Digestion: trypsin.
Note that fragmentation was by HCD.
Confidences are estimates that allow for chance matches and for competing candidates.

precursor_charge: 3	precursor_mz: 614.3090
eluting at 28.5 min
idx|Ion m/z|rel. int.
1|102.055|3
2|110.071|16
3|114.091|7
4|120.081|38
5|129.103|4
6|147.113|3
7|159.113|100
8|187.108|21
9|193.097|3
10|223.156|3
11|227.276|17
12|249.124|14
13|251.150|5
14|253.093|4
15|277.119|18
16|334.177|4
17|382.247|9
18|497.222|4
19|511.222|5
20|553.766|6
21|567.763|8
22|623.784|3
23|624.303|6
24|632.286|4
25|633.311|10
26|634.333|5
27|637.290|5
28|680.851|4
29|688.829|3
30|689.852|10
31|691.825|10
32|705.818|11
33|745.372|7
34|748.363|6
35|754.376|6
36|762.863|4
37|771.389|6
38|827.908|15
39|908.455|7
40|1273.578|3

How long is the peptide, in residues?
15 amino acid residues.

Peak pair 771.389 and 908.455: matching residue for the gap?
The gap amounts to 137.066; the matching residue is histidine (H) at residue mass 137.059.

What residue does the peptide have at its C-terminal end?
L/I = leucine or isoleucine.

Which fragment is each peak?
382.25: y3+ +HLI, 634.33: y5+ +HD, 771.39: y6+ +H, 908.46: y7+ +H, 633.31: y10++ +TQQ, 689.85: y11++ +L, 754.38: y12++ +E, 827.91: y13++ +F, 187.11: b2+ +SV, 334.18: b3+ +F, 114.09: y1-H2O+, 624.30: y10-H2O++, 680.85: y11-H2O++, 745.37: y12-H2O++, 159.11: a2+, 223.16: int(HL-CO), 249.12: int(FE-CO), 251.15: int(HL), 253.09: int(HD), 277.12: int(FE), 102.06: imm(E), 110.07: imm(H), 120.08: imm(F)

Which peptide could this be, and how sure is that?
#1 SVFELTQQHHHDHLI, probability 99%

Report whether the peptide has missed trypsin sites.
No, none.

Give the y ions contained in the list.
y3, y5, y6, y7, y10, y11, y12 and y13.